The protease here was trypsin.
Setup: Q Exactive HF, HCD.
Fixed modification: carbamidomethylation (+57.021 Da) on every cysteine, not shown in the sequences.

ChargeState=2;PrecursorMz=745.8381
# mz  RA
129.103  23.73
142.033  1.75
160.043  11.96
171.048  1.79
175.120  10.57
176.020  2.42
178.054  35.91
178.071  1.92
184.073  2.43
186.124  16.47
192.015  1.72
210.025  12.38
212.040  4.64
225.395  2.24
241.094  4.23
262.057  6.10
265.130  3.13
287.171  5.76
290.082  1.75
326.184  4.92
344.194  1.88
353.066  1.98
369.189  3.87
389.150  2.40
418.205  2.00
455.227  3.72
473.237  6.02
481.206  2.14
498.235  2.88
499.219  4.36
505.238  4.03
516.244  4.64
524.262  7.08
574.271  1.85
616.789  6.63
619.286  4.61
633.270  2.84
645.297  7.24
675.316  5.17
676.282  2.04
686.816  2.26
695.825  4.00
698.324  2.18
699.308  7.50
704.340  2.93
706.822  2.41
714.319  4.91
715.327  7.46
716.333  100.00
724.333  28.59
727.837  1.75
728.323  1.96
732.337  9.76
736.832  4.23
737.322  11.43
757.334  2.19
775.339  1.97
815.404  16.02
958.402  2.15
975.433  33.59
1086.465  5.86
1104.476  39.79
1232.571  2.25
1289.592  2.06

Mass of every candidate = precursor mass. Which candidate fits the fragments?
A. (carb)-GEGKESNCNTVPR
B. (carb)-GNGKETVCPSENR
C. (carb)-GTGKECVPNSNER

Choose C, (carb)-GTGKECVPNSNER.

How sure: highly likely, 85%
Explained peaks: y6 = 716.333; y9 = 1104.476; y8 = 975.433; internal GK = 186.124; y7 = 815.404; precursor-NH3 2+ = 737.322; y1 = 175.120; y6-NH3 = 699.308; y11 2+ = 645.297; y10 2+ = 616.789; y9-H2O = 1086.465; internal TGK = 287.171; b5 = 516.244; y5 = 619.286; b5-NH3 = 499.219; b3-H2O = 241.094; precursor-H2O 2+ = 736.832; y4 = 505.238; y12 2+ = 695.825; b4-H2O = 369.189; b5-H2O = 498.235; b2-H2O = 184.073; internal ECV = 389.150; y12-H2O 2+ = 686.816; y10 = 1232.571; b7-H2O = 757.334; y6-H2O = 698.324; y8-NH3 = 958.402; y11 = 1289.592; y3 = 418.205; b7 = 775.339; internal EC = 290.082